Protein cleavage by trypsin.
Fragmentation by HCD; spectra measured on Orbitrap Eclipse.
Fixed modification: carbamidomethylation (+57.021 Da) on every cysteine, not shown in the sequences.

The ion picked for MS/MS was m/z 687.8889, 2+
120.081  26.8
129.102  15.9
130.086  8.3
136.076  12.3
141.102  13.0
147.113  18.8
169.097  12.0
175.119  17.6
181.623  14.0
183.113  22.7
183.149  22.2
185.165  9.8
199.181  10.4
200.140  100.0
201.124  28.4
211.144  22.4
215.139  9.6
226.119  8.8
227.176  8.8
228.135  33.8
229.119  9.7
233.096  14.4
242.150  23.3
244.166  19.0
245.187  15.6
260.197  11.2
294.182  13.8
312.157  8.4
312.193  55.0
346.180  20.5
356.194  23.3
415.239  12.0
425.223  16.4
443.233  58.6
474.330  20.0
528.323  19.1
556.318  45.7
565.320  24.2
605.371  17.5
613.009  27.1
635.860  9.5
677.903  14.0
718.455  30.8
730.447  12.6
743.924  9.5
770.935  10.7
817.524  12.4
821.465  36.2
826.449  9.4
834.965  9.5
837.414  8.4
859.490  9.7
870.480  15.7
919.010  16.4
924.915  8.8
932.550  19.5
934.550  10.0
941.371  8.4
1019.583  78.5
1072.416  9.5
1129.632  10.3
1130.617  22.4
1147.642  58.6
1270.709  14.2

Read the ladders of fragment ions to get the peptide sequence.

Precursor record: m/z 687.8889 | charge 2+ | neutral mass 1373.763 Da.

y ladder as read from the C-terminus, with water plus a proton (19.018) as the base:
y1 147.113: +128.095 = K
y2 260.197: +113.084 = L/I
y4 474.330: +214.133 = a mass that would fit L/I + T
y5 605.371: +131.041 = M
y6 718.455: +113.084 = L/I
y7 817.524: +99.069 = V
y8 932.550: +115.026 = D
y9 1019.583: +87.033 = S
y10 1147.642: +128.059 = Q
The gap from the last y ion to the whole peptide (MH+) is 227.13, which corresponds to a mass that would fit A + R, or L/I + N, or Q + V

In the b series, reading runs from the N-terminus and begins at a proton (1.007):
b2 228.135: +227.128 = a mass that would fit A + R, or L/I + N, or Q + V
b3 356.194: +128.059 = Q

The steps fix (227.128 Da)QSDVLM(214.133 Da)LK, where a mass stands for residues that they leave open. Mass does not tell L from I, so L stands for either.

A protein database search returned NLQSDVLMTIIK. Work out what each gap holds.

227.128: NL, 227.127 by calculation
214.133: TI, 214.132 by calculation
Peptide mass: 1373.759 Da (calculated).

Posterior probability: 0.99
Fragment ions: y1 = 147.113 | y2 = 260.197 | y4 = 474.330 | y5 = 605.371 | y6 = 718.455 | y7 = 817.524 | y8 = 932.550 | y9 = 1019.583 | y10 = 1147.642 | b2 = 228.135 | b3 = 356.194 | y1-H2O = 129.102 | y1-NH3 = 130.086 | y10-H2O = 1129.632 | y10-NH3 = 1130.617 | y10-H2O(2+) = 565.320 | a2 = 200.140 | internal-II-CO = 199.181 | internal-TI = 215.139 | internal-II = 227.176 | internal-MT = 233.096 | internal-LQ = 242.150 | internal-LMT = 346.180